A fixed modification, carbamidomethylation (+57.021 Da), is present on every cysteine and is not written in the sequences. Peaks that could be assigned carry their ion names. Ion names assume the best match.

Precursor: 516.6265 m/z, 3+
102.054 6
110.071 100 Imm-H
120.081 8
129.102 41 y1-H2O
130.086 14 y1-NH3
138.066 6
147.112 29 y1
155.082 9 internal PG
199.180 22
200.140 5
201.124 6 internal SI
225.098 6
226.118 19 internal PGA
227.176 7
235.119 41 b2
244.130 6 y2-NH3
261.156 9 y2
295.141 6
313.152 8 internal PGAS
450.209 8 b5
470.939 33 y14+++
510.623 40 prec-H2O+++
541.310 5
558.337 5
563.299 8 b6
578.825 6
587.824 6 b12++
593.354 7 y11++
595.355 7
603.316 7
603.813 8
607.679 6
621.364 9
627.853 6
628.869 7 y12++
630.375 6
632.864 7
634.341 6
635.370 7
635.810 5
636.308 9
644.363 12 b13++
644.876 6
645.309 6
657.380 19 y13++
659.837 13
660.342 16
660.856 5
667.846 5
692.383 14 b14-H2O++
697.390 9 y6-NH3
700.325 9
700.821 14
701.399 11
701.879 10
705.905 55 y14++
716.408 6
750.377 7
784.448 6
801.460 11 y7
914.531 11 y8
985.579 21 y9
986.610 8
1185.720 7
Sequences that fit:
#1 HPGASIALSRPSLNK	99%
Chemical formula: C67H114N22O20; Intensity explained: 65%; Cleavages seen: 11 of 14; Protein match: SOSS complex subunit C (INIP, Q9NRY2); Residues: 39-53; Residues whose order the peaks leave open: S9-S12

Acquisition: The sample derives from Homo sapiens. The fragments were produced by HCD.